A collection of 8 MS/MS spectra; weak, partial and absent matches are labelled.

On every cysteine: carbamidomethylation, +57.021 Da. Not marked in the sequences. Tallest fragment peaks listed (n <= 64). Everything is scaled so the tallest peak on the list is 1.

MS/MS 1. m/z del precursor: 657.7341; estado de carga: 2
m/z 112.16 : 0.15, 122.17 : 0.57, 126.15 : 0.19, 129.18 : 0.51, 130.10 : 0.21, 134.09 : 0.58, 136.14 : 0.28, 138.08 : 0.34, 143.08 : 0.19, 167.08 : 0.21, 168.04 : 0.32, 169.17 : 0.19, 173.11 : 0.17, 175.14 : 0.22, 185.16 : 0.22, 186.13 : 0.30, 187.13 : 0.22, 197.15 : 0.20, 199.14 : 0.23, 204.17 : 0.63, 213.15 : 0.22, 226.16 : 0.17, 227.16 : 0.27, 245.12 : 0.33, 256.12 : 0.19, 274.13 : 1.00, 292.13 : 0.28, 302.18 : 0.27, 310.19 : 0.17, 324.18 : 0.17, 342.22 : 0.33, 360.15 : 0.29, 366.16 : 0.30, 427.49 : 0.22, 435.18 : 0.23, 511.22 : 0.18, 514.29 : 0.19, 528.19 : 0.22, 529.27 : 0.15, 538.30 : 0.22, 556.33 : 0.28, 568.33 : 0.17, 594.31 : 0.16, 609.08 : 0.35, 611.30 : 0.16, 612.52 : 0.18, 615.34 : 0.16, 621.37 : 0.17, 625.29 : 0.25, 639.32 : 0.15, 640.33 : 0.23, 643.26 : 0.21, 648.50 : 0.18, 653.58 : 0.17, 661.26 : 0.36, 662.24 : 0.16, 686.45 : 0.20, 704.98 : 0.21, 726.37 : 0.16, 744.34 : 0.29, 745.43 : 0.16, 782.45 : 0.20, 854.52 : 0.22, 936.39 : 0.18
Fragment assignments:
134.09,y1 +D
435.18,y4 +DGE
661.26,y6 +PE
360.15,b3 +ETE
302.18,y3-H2O
643.26,y6-H2O
744.34,y7-H3PO4
213.15,b2-H2O
342.22,b3-H2O
556.33,b5-H3PO4
782.45,b7-H3PO4
609.08,precursor-H3PO4++
662.24,y6 iso1
745.43,y7-H3PO4 iso1
Candidates:
#1 ETEIT[Phospho]PEDGED (0.99)
Monoisotopic mass: 1313.4548 Da | Backbone bonds with an ion: 4 of 10 | Source protein: Band 4.1-like protein 3 (EPB41L3, Q9Y2J2) | Protein's organism: Homo sapiens | Neutral mass: 1313.454 Da

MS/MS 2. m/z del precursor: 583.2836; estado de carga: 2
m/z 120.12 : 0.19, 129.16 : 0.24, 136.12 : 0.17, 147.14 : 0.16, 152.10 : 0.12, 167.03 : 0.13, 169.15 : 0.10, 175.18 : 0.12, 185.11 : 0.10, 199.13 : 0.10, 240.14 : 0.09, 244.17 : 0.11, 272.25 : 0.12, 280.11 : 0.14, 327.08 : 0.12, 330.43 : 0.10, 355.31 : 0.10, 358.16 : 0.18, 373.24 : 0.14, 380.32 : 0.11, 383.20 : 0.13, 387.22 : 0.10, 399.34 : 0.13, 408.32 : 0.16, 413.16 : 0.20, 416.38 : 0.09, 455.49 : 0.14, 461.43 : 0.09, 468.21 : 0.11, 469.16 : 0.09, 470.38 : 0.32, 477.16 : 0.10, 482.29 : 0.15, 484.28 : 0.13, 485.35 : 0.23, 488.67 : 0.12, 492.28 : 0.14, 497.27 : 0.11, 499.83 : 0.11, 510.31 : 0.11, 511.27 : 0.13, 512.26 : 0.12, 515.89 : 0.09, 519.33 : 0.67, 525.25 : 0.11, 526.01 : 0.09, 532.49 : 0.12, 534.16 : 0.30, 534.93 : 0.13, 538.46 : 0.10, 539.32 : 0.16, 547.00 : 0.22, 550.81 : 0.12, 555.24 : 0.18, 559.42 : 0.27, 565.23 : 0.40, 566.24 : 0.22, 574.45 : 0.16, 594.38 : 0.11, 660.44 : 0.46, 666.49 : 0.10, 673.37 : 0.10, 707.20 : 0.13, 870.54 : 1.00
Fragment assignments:
175.18,y1 +R
272.25,y2 +P
373.24,y3 +T
559.42,y5 +SV
660.44,y6 +T
519.33,y9++ +PS[Phospho]I
129.16,b2 +GA
355.31,y3-H2O
470.38,y9-H3PO4++
408.32,b5-H3PO4
574.45,precursor-H2O++
Candidates:
#1 GAPS[Phospho]ITSVTPR (0.99)
Monoisotopic mass: 1164.5540 Da | Backbone bonds with an ion: 6 of 10 | Source protein: TRAF family member-associated NF-kappa-B activator (TANK, Q92844) | Protein's organism: Homo sapiens | Neutral mass: 1164.553 Da

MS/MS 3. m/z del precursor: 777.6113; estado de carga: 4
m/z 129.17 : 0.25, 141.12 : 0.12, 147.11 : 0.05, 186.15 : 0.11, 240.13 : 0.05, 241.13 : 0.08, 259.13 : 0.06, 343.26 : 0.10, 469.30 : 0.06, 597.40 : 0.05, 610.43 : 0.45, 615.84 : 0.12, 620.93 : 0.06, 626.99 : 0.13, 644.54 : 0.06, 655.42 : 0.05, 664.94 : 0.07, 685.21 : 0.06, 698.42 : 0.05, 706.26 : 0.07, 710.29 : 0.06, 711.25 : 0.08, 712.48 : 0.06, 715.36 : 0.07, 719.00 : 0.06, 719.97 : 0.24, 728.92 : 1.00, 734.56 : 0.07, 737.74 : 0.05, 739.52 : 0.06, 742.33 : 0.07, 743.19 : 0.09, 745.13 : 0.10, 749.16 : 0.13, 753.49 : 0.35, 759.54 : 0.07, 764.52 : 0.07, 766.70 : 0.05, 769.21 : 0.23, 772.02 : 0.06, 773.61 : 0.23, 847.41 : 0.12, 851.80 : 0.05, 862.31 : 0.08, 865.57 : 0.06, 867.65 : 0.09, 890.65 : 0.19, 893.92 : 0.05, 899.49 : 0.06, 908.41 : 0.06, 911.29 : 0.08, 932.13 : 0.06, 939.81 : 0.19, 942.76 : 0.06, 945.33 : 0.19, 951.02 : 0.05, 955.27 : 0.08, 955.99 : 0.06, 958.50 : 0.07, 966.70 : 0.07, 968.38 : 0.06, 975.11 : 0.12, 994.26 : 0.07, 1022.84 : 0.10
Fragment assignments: none
Candidates: no confident match
Neutral mass: 3106.416 Da

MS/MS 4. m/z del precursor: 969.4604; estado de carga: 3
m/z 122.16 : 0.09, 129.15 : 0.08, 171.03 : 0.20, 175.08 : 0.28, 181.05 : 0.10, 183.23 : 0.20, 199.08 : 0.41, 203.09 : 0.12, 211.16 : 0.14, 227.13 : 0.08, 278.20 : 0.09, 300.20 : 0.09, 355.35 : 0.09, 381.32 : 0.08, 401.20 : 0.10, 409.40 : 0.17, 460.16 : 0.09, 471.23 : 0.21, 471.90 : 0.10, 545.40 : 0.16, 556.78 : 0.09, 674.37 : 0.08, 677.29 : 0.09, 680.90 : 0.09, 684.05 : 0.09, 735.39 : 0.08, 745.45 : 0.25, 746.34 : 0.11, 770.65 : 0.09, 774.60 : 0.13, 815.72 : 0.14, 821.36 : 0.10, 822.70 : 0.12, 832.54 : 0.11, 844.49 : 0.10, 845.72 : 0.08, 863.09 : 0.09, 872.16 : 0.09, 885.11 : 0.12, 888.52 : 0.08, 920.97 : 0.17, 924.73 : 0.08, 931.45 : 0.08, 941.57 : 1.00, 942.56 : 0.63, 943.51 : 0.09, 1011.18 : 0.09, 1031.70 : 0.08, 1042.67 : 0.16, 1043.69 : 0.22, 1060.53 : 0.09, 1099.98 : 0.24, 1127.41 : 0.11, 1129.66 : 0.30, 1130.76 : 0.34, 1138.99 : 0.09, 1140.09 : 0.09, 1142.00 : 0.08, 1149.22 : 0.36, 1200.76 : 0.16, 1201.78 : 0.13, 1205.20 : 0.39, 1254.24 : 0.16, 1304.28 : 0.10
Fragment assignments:
545.40,y4
674.37,y5 +E
745.45,y6 +A
844.49,y7 +V
941.57,y8 +P
1042.67,y9 +T
1129.66,y10 +S
1200.76,y11 +A
1205.20,y22++
1304.28,y24++ +TP
203.09,b2 +MA
300.20,b3 +P
401.20,b4 +T
175.08,y1 or a2
746.34,y6 iso1
942.56,y8 iso1
1201.78,y11 iso1
Candidates:
#1 MAPTPIPTRS[Phospho]PSDSSTASTPVAEQIER (0.50)
#2 MAPTPIPTRSPS[Phospho]DSSTASTPVAEQIER (0.10)
#3 MAPTPIPTRSPSDS[Phospho]STASTPVAEQIER (0.10)
#4 MAPTPIPTRSPSDSS[Phospho]TASTPVAEQIER (0.10)
The peaks do not settle the modification site.
Source protein: Drebrin (DBN1, Q16643) | Protein's organism: Homo sapiens | Neutral mass: 2905.359 Da

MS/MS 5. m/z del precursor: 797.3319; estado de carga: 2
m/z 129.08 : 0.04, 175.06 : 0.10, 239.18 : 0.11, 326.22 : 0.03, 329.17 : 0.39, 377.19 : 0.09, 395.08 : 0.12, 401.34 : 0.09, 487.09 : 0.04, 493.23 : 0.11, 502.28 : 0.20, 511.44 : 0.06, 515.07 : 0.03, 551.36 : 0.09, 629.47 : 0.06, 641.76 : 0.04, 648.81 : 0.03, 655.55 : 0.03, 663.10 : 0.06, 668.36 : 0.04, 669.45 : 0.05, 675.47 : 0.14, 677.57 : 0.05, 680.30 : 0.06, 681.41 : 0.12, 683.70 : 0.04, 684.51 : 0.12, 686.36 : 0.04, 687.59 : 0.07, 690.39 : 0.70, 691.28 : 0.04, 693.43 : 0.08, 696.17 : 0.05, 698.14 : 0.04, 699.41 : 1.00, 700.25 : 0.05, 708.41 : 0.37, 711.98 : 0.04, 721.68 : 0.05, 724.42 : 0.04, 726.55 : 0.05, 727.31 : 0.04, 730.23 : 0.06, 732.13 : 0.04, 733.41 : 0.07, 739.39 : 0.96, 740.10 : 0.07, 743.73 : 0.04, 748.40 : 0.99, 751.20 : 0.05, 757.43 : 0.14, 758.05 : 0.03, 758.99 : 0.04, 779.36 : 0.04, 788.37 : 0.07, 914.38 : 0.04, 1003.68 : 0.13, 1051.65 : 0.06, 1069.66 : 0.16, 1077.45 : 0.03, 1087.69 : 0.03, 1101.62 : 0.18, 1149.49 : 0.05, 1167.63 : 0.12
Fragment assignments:
175.06,y1 +R
329.17,y3 +PG
680.30,y6 +PSS[Phospho]
1101.62,y10
551.36,y10++
239.18,b2 +TH
326.22,b3 +S
493.23,b4 +S[Phospho]
914.38,b8
733.41,y7-H2O
1003.68,y10-H3PO4
502.28,y10-H3PO4++
629.47,y12-H3PO4++
395.08,b4-H3PO4
1167.63,b11-H3PO4
748.40,precursor-H3PO4++
788.37,precursor-H2O++
Candidates:
#1 THSS[Phospho]PPRAPSS[Phospho]PGR (0.90)
Monoisotopic mass: 1592.6498 Da | Backbone bonds with an ion: 6 of 13 | Source protein: Hepatic and glial cell adhesion molecule (HEPACAM, Q14CZ8) | Protein's organism: Homo sapiens | Neutral mass: 1592.649 Da

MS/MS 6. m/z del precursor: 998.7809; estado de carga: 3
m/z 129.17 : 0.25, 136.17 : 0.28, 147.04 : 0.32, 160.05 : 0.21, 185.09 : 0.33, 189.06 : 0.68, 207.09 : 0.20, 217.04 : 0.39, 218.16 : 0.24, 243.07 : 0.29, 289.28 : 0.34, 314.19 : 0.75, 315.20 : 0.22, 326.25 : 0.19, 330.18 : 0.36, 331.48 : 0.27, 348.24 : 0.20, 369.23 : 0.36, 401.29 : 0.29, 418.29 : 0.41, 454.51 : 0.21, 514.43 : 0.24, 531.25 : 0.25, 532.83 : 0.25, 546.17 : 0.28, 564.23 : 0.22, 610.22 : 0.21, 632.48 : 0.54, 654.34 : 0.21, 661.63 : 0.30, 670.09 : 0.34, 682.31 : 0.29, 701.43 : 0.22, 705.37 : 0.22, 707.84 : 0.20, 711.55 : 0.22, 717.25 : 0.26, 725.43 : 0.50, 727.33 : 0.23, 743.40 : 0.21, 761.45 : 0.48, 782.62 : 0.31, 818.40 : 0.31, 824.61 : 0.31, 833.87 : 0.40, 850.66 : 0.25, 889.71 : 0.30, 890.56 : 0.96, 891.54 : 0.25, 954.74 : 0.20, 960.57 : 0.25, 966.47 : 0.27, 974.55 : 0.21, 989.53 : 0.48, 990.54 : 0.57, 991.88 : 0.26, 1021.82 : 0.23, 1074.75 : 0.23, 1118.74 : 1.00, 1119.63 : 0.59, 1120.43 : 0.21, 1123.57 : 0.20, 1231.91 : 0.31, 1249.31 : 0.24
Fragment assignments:
147.04,y1 +K
289.28,y3 +AA
418.29,y4 +E
531.25,y5 +I
632.48,y6 +T
761.45,y7 +E
890.56,y8 +E
989.53,y9 +V
1118.74,y10 +E
991.88,y17++
661.63,y17+++
818.40,b13++
129.17,y1-H2O
514.43,y5-NH3
743.40,y7-H2O
314.19,b3-H3PO4
564.23,b5-H3PO4
727.33,b6-H3PO4
954.74,b16-H3PO4++
401.29,b4-H3PO4 or y4-NH3
966.47,precursor-H3PO4+++
136.17,immonium Y
891.54,y8 iso1
1119.63,y10 iso1
Candidates:
#1 S[Phospho]FPSYYTSHVQEEQIEVEETIEAAK (0.65)
#2 SFPSYYTS[Phospho]HVQEEQIEVEETIEAAK (0.15)
#3 SFPS[Phospho]YYTSHVQEEQIEVEETIEAAK (0.10)
#4 SFPSYYT[Phospho]SHVQEEQIEVEETIEAAK (0.05)
The peaks do not settle the modification site.
Source protein: Neurofilament light polypeptide (NEFL, P07196) | Protein's organism: Homo sapiens | Neutral mass: 2993.321 Da

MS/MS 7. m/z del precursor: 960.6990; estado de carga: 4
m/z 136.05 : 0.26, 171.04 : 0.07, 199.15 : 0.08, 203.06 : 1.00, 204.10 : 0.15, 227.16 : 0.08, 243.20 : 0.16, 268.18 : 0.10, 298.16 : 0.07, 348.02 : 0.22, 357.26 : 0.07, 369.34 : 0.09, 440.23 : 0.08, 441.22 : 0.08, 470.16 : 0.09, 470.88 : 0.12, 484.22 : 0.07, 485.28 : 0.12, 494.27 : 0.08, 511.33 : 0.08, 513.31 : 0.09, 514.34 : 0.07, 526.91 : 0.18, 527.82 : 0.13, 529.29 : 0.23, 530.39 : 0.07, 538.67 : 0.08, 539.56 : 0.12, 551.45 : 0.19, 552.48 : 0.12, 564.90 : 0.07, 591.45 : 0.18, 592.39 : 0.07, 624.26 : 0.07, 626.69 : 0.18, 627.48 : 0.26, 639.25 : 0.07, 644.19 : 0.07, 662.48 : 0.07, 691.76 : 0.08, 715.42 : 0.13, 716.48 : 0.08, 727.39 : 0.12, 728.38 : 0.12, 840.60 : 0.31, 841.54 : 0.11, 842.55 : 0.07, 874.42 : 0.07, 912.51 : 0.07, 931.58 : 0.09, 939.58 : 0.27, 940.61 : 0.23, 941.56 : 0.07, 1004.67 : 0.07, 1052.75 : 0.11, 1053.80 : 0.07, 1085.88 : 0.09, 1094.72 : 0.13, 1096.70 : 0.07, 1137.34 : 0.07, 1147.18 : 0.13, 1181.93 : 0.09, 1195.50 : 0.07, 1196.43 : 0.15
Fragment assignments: none
Candidates: unassigned
Neutral mass: 3838.767 Da

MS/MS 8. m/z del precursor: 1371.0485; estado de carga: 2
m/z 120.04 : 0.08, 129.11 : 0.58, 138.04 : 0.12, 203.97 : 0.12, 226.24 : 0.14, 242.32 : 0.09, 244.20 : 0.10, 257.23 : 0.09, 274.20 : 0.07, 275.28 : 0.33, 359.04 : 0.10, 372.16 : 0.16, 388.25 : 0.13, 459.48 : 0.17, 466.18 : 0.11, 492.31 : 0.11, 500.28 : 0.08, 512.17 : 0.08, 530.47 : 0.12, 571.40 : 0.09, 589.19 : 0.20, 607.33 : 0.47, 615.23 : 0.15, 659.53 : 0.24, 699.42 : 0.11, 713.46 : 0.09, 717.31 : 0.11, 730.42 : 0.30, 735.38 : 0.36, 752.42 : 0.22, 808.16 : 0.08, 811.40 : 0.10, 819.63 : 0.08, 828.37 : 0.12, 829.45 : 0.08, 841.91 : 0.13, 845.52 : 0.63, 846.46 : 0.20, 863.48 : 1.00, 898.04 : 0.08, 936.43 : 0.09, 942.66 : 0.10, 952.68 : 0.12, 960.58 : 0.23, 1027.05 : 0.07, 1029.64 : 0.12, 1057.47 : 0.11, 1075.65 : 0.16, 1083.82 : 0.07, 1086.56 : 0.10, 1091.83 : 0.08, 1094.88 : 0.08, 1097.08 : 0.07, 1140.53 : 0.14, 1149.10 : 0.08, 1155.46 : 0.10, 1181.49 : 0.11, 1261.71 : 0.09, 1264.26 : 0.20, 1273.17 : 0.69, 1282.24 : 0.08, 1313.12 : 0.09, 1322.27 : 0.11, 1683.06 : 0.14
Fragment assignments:
275.28,y2 +KK
388.25,y3 +L
459.48,y4 +A
530.47,y5 +A
659.53,y6 +E
730.42,y7 +A
845.52,y8 +D
1075.65,y10 +DD
1261.71,y12 +GE
808.16,y15++ +GS[Phospho]E
492.31,b4
607.33,b5 +D
735.38,b6 +Q
863.48,b7 +Q
129.11,y1-H2O
257.23,y2-H2O
713.46,y7-NH3
1140.53,y21-H3PO4++
589.19,b5-H2O
717.31,b6-H2O
1029.64,b9-H3PO4
1086.56,b10-H3PO4
960.58,y9 or b8
1322.27,precursor-H3PO4++
Candidates:
#1 FTDKDQQPS[Phospho]GS[Phospho]EGEDDDAEAALKK (0.99)
Monoisotopic mass: 2740.0790 Da | Backbone bonds with an ion: 14 of 23 | Source protein: THUMP domain-containing protein 1 (THUMPD1, Q9NXG2) | Protein's organism: Homo sapiens | Neutral mass: 2740.082 Da

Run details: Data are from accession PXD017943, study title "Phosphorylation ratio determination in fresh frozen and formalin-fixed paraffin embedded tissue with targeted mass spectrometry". The sample was prepared from Homo sapiens. Acquisition was done on Orbitrap Fusion Lumos. The fragment scans are low resolution (about ±0.5 m/z).